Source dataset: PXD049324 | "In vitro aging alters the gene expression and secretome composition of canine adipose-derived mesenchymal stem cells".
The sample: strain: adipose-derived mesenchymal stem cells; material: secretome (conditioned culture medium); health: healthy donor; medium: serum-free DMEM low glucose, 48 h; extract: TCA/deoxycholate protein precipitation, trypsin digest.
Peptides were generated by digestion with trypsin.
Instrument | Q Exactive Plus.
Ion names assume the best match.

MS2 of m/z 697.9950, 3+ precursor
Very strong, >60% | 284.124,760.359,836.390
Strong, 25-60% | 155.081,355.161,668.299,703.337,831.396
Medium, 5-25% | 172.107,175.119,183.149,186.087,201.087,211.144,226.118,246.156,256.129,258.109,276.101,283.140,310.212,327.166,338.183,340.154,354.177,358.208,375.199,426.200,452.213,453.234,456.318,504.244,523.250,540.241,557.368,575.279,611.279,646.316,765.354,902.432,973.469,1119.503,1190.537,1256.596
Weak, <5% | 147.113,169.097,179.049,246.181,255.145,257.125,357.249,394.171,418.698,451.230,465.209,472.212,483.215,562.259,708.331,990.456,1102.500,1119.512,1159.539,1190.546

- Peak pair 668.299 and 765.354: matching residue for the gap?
  Gap 97.055: proline (P), residue mass 97.053.

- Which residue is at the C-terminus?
  Arginine (R)

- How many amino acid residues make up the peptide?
  24 residues in total.

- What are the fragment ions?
  y1 (175.119), y2 (246.156), y3 (375.199), y4 (504.244), y5 (575.279), y6 (646.316), y7 (703.337), y8 (760.359), y9 (831.396), y10 (902.432), y11 (973.469), y13 (1159.539), y14 (1256.596), b2 (155.081), b4 (283.140), b5 (354.177), b7 (540.241), b8 (668.299), b9 (765.354), b10 (836.390), b12 (990.456), b13 (1119.503), b14 (1190.546), a4 (255.145), int. PA (169.097), int. AGG (186.087), int. EA (201.087), int. QP (226.118), int. GAAG (257.125), int. EQ (258.109), int. PGE (284.124), int. EQP (355.161), int. EQPA (426.200), int. PAPGE (452.213), int. PAPGEA (523.250)

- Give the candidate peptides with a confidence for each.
  GPGAAGEQPAPGEAAAGGAAEEAR
Certainty: confident, 99%

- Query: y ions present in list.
  y1, y2, y3, y4, y5, y6, y7, y8, y9, y10, y11, y13 and y14.